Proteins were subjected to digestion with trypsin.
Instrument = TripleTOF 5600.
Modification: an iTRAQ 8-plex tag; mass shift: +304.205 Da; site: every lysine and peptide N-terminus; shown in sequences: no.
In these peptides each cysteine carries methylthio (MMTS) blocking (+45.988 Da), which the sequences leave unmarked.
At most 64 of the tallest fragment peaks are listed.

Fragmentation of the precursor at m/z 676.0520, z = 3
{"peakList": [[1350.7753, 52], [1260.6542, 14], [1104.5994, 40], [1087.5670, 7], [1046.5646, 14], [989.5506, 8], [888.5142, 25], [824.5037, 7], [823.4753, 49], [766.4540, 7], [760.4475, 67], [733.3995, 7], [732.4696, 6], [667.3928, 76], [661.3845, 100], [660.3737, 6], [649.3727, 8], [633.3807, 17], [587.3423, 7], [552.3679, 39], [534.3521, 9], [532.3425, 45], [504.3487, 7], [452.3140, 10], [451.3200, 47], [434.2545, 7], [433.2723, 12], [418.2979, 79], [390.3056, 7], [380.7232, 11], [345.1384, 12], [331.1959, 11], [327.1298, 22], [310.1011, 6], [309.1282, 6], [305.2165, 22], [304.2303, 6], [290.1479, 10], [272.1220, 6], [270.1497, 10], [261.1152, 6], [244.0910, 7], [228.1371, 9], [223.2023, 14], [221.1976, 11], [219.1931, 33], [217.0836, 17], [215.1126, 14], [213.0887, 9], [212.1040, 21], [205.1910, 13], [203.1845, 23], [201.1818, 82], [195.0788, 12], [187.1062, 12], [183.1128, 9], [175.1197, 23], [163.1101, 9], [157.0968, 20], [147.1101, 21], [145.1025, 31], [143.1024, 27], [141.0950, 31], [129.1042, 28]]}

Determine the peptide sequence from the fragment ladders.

For precursor m/z 676.0520 and charge 3+: neutral mass 2025.134 Da.

The y-ion series, read from the C-terminus, with a start of 19.018 (water plus a proton):
y1 451.3200: +432.3022 = K(+304.21)
y2 552.3679: +101.0479 = T
y3 667.3928: +115.0249 = D
y4 766.4540: +99.0612 = V
y5 823.4753: +57.0213 = G
From the last y ion to the whole peptide (MH+): 1202.67 = an unassigned stretch

b series, reading in from the N-terminus, initial value a proton (1.007):
b1 418.2979: +417.2906 = L/I with the terminal +304.21
b2 532.3425: +114.0446 = N
b3 661.3845: +129.0420 = E
b4 760.4475: +99.0630 = V
b5 888.5142: +128.0667 = Q
b6 989.5506: +101.0364 = T

Given the precursor mass, the b ion at 989.5506 and the y ion at 823.4753 break bonds that are 214.12 apart: a gap that could be L/I + T

So far the sequence reads LNEVQT[gap 214.12]GVDTK, with masses in place of the unread parts. Mass does not tell L from I, so L stands for either.

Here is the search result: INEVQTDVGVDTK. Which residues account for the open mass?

DV weighs 214.095, for the gap of 214.12.
Peptide mass: 2025.120 Da (calculated).

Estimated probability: 0.90
Interpreted peaks: 129.10: int(VG-CO) | 157.10: int(VG) | 217.08: int(TD) | 228.14: int(VQ) | 390.31: a1+ | 418.30: b1+ | 451.32: y1+ | 504.35: a2+ | 532.34: b2+ | 534.35: y2-H2O+ | 552.37: y2+ | 633.38: a3+ | 649.37: y3-H2O+ | 661.38: b3+ | 667.39: y3+ | 760.45: b4+ | 766.45: y4+ | 823.48: y5+ | 888.51: b5+ | 989.55: b6+ | 1087.57: b7-NH3+ | 1104.60: b7+